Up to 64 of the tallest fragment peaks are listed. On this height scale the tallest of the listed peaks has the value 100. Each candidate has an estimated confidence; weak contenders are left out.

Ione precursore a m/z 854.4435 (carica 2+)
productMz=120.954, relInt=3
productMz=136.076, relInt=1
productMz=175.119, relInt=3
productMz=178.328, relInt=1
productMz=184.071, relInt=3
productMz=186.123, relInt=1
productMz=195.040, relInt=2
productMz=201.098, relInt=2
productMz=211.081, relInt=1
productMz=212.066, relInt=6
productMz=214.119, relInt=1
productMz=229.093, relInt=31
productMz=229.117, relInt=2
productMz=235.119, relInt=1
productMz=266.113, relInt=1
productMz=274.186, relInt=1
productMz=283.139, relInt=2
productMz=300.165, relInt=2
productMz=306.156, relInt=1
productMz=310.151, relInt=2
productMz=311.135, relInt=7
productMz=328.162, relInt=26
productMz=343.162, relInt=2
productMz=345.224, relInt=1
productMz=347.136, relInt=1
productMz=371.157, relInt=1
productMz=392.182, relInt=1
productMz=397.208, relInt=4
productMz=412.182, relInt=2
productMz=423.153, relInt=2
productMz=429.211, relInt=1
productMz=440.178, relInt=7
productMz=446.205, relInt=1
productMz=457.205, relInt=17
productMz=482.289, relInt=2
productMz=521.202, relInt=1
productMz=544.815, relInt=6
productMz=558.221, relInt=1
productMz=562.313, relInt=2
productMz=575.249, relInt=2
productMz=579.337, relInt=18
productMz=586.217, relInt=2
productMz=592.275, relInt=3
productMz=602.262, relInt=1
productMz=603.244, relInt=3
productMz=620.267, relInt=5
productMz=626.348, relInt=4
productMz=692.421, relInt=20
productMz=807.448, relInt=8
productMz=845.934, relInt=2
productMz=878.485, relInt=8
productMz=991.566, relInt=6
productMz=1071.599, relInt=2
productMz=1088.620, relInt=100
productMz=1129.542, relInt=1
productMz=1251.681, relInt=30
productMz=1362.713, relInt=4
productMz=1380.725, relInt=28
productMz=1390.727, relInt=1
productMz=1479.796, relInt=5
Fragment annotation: y1 +R = 175.12, y2 +V = 274.19, y3 +A = 345.22, y4 +H = 482.29, y5 +P = 579.34, y6 +I = 692.42, y7 +D = 807.45, y8 +A = 878.49, y9 +L = 991.57, y10 +P = 1088.62, y10++ = 544.82, y11 +Y = 1251.68, y11++ = 626.35, y12 +E = 1380.73, y13 +V = 1479.80, b2 +NN = 229.09, b3 +V = 328.16, b4 +E = 457.21, b5 +Y = 620.27, b10 = 1129.54, y5-NH3 = 562.31, y10-NH3 = 1071.60, y12-H2O = 1362.71, b2-H2O = 211.08, b2-NH3 = 212.07, b3-H2O = 310.15, b3-NH3 = 311.14, b4-NH3 = 440.18, b5-H2O = 602.26, b5-NH3 = 603.24, a2 = 201.10, a3 = 300.17, a4 = 429.21, a5 = 592.28, prec-NH3++ = 845.93, internal NV-CO = 186.12, internal NV = 214.12, internal VE = 229.12, internal PH = 235.12, internal PHA = 306.16, internal NVE = 343.16, internal VEY = 392.18, internal PLAD = 397.21, immonium Y = 136.08
First choice: NNVEYPLADIPHAVR (confident)
Mods: none
Calculated mass: 1706.8740 Da
Matched intensity: 93%
Cleavages seen: 13 of 14
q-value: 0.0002
Measured neutral mass: 1706.872 Da

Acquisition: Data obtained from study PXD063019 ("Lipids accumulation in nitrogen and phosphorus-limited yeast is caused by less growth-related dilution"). Species listed for the study: Yarrowia lipolytica and Rhodotorula toruloides. Conditions of this sample: strain: IFO0880; material: cells; method: label-free data-dependent acquisition, Orbitrap Fusion Lumos. Digest: trypsin. The spectra were recorded with HCD fragmentation.